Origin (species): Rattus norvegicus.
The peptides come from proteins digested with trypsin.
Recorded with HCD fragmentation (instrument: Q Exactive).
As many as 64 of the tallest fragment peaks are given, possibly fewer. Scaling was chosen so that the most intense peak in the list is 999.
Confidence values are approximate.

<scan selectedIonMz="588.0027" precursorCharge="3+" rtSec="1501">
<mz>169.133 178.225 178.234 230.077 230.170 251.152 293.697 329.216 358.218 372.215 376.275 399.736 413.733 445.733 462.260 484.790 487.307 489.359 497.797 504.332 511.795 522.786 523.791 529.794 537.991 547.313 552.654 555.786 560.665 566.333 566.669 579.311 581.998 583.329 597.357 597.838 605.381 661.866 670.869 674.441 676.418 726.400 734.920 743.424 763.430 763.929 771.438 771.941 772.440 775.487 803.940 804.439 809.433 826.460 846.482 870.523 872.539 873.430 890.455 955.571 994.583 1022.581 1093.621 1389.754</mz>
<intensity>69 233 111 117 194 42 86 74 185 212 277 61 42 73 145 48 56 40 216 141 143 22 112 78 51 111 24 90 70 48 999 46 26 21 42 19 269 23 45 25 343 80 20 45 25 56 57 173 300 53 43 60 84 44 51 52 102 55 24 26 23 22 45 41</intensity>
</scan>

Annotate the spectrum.
376.275 = y1; 504.332 = y2; 605.381 = y3; 676.418 = y4; 775.487 = y5; 872.539 = y6; 251.152 = b2^2; 743.424 = b4; 372.215 = b4^2; 890.455 = b5; 445.733 = b5^2; 579.311 = b8^2; 487.307 = y2-NH3; 955.571 = y7-CH4SO; 597.357 = b3-NH3; 726.400 = b4-NH3; 826.460 = b5-CH4SO; 873.430 = b5-NH3; 1022.581 = b7-CH4SO; 1093.621 = b8-CH4SO; 566.669 = precursor-CH4SO^3; 581.998 = precursor-H2O^3; 230.170 = tag ion

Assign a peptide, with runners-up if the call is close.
{"[+229.1629]-DRIEM[+15.9949]PVATQK[+229.1629]": 0.99}

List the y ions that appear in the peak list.
y1, y2, y3, y4, y5 and y6.

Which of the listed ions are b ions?
b2, b4, b5 and b8.

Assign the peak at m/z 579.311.
m/z 579.311, ion b8^2, the first 8 residues (DRIEMPVA), charge 2+.